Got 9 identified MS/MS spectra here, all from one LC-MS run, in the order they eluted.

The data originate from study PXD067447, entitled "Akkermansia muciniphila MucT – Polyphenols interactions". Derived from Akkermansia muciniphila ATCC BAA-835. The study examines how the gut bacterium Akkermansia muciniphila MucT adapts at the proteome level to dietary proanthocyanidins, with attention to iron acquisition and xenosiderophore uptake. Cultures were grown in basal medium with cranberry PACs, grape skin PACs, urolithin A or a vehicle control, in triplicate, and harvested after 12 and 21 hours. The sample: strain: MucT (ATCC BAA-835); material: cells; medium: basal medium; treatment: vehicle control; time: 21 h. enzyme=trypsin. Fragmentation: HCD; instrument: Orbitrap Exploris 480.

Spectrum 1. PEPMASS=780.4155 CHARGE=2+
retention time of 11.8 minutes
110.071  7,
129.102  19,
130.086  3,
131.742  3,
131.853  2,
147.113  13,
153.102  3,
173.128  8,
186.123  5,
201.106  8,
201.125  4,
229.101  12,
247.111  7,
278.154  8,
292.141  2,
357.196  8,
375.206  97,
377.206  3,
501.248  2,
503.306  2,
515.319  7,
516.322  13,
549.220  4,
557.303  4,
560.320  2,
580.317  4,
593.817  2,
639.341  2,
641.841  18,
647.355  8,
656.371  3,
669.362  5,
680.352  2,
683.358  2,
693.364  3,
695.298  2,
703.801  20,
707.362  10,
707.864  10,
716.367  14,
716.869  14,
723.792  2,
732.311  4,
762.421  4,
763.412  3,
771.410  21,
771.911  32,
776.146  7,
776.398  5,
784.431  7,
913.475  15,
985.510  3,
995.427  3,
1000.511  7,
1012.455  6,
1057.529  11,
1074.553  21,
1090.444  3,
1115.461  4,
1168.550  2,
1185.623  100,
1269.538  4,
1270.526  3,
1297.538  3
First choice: SLAERVQESGKPMK (high, 99%)
Intensity explained: 71%; Bond coverage: 11 of 13; Neutral mass: 1558.816 Da
Assigned peaks:
y1-H2O	129.102
y1-NH3	130.086
y1	147.113
a2	173.128
internal GK	186.123
internal PM-CO	201.106
b2	201.125
internal PM	229.101
y2	278.154
y3-H2O	357.196
y3	375.206
y4	503.306
b5	557.303
y5	560.320
y10^2	580.317
b6-NH3	639.341
b12^2	641.841
y6	647.355
b6	656.371
y12^2	680.352
b13^2	707.362
b13^2 iso1	707.864
precursor-H2O^2	771.410
precursor-H2O^2 iso1	771.911
y7	776.398
b7	784.431
b8	913.475
y9-H2O	985.510
b9	1000.511
b10	1057.529
b11	1185.623

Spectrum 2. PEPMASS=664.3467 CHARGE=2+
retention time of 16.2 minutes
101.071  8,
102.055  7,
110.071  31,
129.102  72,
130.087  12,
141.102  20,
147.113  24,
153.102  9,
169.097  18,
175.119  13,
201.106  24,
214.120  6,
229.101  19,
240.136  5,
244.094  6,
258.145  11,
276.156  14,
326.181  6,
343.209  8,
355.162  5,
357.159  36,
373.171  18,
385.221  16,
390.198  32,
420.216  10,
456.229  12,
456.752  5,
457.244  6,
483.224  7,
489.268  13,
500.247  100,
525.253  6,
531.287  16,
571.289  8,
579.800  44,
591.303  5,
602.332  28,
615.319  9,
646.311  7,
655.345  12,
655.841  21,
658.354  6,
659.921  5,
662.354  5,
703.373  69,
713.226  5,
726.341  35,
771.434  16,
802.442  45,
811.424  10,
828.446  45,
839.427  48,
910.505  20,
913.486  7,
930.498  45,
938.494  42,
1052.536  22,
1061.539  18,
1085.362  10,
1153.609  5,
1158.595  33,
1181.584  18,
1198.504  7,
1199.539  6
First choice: RLDDPELVNEK (high, 99%)
Intensity explained: 48%; Bond coverage: 7 of 10; Protein: exo-alpha-sialidase (Amuc_1547, B2ULI1); Neutral mass: 1326.679 Da
Assigned peaks:
Imm-E	102.055
y1-H2O	129.102
y1-NH3	130.087
y1	147.113
internal VN	214.120
internal NE	244.094
y2-H2O	258.145
y2	276.156
b6-NH3^2	355.162
y3-NH3	373.171
b3	385.221
y3	390.198
b7^2	420.216
b4-NH3	483.224
y4	489.268
b4	500.247
precursor-H2O^2	655.345
b6	726.341
y7-NH3	811.424
y7	828.446
b7	839.427
a8	910.505
b8	938.494
b9	1052.536
b10	1181.584

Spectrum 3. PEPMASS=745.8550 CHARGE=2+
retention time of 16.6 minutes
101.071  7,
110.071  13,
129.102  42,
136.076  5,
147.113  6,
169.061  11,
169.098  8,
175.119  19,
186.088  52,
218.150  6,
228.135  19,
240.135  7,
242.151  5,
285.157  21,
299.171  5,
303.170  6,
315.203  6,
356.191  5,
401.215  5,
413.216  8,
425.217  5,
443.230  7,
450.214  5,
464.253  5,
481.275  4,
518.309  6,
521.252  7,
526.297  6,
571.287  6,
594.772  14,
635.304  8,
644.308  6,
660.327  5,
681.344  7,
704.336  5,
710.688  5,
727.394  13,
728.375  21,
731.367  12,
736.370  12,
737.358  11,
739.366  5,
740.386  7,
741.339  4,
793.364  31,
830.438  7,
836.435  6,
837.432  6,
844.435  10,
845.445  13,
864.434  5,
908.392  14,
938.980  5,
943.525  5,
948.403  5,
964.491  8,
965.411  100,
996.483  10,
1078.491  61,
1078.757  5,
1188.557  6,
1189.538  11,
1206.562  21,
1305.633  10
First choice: GQVQLGDGTNACTAR (high, 99%)
Intensity explained: 58%; Bond coverage: 9 of 14; Protein: Outer membrane autotransporter barrel domain protein (Amuc_0584, B2UPE4); Neutral mass: 1489.695 Da
Assigned peaks:
Imm-Q	101.071
b2-NH3	169.061
y1	175.119
b2	186.088
internal QV	228.135
internal QL	242.151
b3	285.157
internal QLG	299.171
internal QVQ	356.191
b4	413.216
y4	450.214
y5	521.252
b5	526.297
y12-H2O^2	594.772
y13-H2O^2	644.308
b8-H2O	737.358
y8	793.364
y9	908.392
y10	965.411
y11	1078.491
y12-H2O	1188.557
y12-NH3	1189.538
y12	1206.562
y13	1305.633

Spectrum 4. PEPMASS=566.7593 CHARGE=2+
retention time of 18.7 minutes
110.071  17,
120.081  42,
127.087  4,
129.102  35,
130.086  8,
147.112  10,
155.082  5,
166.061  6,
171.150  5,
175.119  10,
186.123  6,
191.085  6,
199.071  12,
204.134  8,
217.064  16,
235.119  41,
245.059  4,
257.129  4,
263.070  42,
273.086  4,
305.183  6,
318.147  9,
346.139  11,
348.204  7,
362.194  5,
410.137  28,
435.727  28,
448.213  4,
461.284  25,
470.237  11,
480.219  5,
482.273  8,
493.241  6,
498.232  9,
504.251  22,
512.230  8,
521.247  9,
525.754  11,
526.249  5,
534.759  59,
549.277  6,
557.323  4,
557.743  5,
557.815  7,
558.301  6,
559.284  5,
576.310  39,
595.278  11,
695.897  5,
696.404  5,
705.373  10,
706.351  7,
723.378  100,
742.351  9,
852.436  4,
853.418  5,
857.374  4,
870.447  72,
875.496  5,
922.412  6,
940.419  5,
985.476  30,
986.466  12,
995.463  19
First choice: M(ox)DFFDRTGK (high, 99%)
Intensity explained: 65%; Bond coverage: 8 of 8; Protein: Transcriptional regulator, MarR family with acetyltransferase activity (Amuc_0834, B2UQD2); Neutral mass: 1131.504 Da
Assigned peaks:
Imm-F	120.081
y1-H2O	129.102
y1-NH3	130.086
y1	147.112
y2-H2O	186.123
b2-CH4SO	199.071
y2	204.134
b2-H2O	245.059
b2	263.070
y3	305.183
b3-CH4SO	346.139
y6^2	362.194
b3	410.137
y7^2	435.727
y4	461.284
y8^2	493.241
precursor-CH4SO^2	534.759
y5-H2O	558.301
y5-NH3	559.284
y5	576.310
y6-H2O	705.373
y6-NH3	706.351
y6	723.378
y7-H2O	852.436
y7-NH3	853.418
y7	870.447
y8	985.476

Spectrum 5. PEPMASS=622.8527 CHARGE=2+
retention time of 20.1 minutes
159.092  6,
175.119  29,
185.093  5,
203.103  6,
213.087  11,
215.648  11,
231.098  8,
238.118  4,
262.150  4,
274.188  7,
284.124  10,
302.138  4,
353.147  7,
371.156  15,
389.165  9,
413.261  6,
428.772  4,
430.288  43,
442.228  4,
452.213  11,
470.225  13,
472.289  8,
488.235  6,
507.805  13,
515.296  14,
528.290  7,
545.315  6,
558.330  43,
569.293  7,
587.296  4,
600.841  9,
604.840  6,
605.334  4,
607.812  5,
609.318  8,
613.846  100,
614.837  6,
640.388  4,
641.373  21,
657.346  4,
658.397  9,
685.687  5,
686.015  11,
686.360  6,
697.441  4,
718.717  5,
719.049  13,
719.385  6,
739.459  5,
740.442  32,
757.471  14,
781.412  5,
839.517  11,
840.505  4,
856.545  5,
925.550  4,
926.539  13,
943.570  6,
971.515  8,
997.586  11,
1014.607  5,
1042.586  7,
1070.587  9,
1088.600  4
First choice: ETASVVLDRVR (high, 99%)
Intensity explained: 75%; Bond coverage: 10 of 10; Protein: Tryptophan--tRNA ligase (trpS, B2ULC6); Neutral mass: 1243.691 Da
Assigned peaks:
y1	175.119
a2	203.103
b2-H2O	213.087
b2	231.098
y2	274.188
b3-H2O	284.124
b3	302.138
b4-H2O	371.156
b4	389.165
y3-NH3	413.261
y7^2	428.772
y3	430.288
b5-H2O	470.225
y8^2	472.289
b5	488.235
y9^2	507.805
y4-NH3	528.290
y4	545.315
y10^2	558.330
b6-H2O	569.293
precursor-H2O^2	613.846
y5-H2O	640.388
y5-NH3	641.373
y5	658.397
y6-H2O	739.459
y6-NH3	740.442
y6	757.471
y7-NH3	839.517
y7	856.545
y8-H2O	925.550
y8-NH3	926.539
y8	943.570
b9	971.515
y9-NH3	997.586
y9	1014.607
a10	1042.586
b10	1070.587

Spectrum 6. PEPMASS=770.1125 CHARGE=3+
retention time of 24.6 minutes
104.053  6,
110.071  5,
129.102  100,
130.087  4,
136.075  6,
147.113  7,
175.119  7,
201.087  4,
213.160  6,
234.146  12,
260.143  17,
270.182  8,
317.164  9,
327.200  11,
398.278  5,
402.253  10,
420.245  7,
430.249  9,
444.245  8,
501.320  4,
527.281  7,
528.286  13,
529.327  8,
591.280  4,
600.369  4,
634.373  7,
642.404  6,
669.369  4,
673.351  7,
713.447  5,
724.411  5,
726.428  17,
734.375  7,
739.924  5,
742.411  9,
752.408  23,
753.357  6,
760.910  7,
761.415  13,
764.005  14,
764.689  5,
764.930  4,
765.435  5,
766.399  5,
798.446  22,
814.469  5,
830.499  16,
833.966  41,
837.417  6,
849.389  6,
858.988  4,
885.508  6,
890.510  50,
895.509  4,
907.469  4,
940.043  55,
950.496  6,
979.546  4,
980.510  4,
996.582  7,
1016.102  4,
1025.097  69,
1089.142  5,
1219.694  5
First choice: MKGIVLAGGSGTRLHPVTLSVSK (high, 99%)
Intensity explained: 68%; Bond coverage: 12 of 22; Protein: Glucose-1-phosphate thymidylyltransferase (Amuc_0208, B2UMA3); Neutral mass: 2307.316 Da
Assigned peaks:
Imm-M	104.053
Imm-H	110.071
y1-H2O	129.102
y1-NH3	130.087
y1	147.113
internal IV	213.160
y2	234.146
b2	260.143
internal GIV	270.182
b3	317.164
internal KGIV	398.278
a4	402.253
y4	420.245
b4	430.249
b12-NH3^2	528.286
y6	634.373
b6	642.404
y22^3	726.428
b15^2	739.924
y16^2	798.446
y8	830.499
y17^2	833.966
y18^2	890.510
y19^2	940.043
y20^2	996.582
y21^2	1025.097
y22^2	1089.142

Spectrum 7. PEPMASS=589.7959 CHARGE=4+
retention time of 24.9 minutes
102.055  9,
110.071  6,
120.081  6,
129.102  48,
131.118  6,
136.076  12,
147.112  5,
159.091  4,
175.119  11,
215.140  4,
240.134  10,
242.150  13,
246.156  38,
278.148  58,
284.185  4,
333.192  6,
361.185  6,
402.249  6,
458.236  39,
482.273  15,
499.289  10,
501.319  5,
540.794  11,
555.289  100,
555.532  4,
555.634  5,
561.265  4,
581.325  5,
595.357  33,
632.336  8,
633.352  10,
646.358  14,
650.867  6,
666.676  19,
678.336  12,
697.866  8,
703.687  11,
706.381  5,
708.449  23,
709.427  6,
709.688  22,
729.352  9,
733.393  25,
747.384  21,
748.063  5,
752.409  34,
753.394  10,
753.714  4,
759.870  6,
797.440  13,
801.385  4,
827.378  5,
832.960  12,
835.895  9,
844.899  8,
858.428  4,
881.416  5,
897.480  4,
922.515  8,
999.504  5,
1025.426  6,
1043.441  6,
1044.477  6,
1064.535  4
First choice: LQKEFPDWKQDGESLPPDAR (high, 99%)
Intensity explained: 40%; Bond coverage: 11 of 19; Protein: Tetratricopeptide TPR_2 repeat protein (Amuc_1240, B2URI0); Neutral mass: 2355.154 Da
Assigned peaks:
Imm-E	102.055
Imm-F	120.081
Imm-W	159.091
y1	175.119
b2	242.150
y2	246.156
y5^2	278.148
y3	361.185
y4	458.236
b4	499.289
y5	555.289
b5	646.358
b13^2	801.385
b14-H2O^2	835.895
b14^2	844.899
b7	858.428

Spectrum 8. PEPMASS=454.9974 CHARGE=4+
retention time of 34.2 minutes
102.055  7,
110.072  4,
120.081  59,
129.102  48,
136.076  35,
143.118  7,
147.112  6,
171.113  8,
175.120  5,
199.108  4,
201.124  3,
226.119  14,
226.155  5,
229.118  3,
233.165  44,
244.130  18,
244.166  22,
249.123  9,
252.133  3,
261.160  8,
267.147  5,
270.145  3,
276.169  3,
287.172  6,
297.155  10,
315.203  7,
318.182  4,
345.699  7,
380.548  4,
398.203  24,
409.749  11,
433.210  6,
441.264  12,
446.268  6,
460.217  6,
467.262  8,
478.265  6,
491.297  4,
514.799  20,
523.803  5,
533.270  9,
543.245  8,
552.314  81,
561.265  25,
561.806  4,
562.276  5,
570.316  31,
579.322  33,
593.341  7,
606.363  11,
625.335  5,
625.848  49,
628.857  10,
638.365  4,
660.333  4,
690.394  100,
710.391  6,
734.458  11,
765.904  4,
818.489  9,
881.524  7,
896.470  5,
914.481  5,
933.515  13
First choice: TPAQYVEFFKKYAPK (high, 99%)
Intensity explained: 48%; Bond coverage: 13 of 14; Protein: Thioredoxin domain-containing protein (Amuc_2057, B2UP96); Neutral mass: 1815.960 Da
Assigned peaks:
Imm-E	102.055
Imm-F	120.081
y1-H2O	129.102
Imm-Y	136.076
y1	147.112
a2	171.113
b2	199.108
y2-H2O	226.155
y2	244.166
b3-H2O	252.133
b3	270.145
internal PAQ	297.155
y3	315.203
b4	398.203
y7^2	441.264
internal PAQY	460.217
y4	478.265
internal KKYA	491.297
y8^2	514.799
a5	533.270
b5	561.265
y9-H2O^2	570.316
y9^2	579.322
y5	606.363
y10^2	628.857
b6	660.333
y11^2	710.391
y6	734.458
y12-NH3^2	765.904
y7	881.524
Apparently also in the isolation window: LFGLDKPFGTIR, 3+, precursor 455.26. Ions: y1 175.120, b2 261.160, b3 318.182, y5 593.341, y6 690.394, y7 818.489, y8 933.515

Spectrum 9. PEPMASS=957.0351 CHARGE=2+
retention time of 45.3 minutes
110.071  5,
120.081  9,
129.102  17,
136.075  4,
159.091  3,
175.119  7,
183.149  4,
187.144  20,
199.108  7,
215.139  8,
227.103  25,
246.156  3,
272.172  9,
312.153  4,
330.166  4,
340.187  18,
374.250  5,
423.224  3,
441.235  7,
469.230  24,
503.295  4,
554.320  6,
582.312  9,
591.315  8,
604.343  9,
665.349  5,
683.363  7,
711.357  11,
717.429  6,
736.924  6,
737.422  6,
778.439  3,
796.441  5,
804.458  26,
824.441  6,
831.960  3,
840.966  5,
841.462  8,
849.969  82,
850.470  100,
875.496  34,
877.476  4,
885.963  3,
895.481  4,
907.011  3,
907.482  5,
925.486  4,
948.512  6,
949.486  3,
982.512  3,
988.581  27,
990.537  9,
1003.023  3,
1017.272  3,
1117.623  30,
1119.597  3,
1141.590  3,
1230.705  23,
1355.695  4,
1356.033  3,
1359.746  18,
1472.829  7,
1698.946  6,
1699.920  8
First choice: TLPELELELASLTEKAR (high, 99%)
Intensity explained: 82%; Bond coverage: 14 of 16; Protein: Dihydrolipoyllysine-residue succinyltransferase (Amuc_1692, B2UM66); Neutral mass: 1912.056 Da
Assigned peaks:
y1	175.119
a2	187.144
internal PE-CO	199.108
b2	215.139
internal PE	227.103
y2	246.156
internal LPE	340.187
y3	374.250
b4-H2O	423.224
b4	441.235
internal PELE	469.230
y4	503.295
b5	554.320
internal PELEL	582.312
y5	604.343
b6-H2O	665.349
b6	683.363
internal PELELE	711.357
y6	717.429
y13^2	736.924
y13^2 iso1	737.422
b7-H2O	778.439
b7	796.441
y7	804.458
y15-H2O^2	840.966
y15-NH3^2	841.462
y15^2	849.969
y15^2 iso1	850.470
y8	875.496
b8-H2O	907.482
b8	925.486
precursor-NH3^2	948.512
y9	988.581
y10	1117.623
y11	1230.705
y12	1359.746
y13	1472.829
y15	1698.946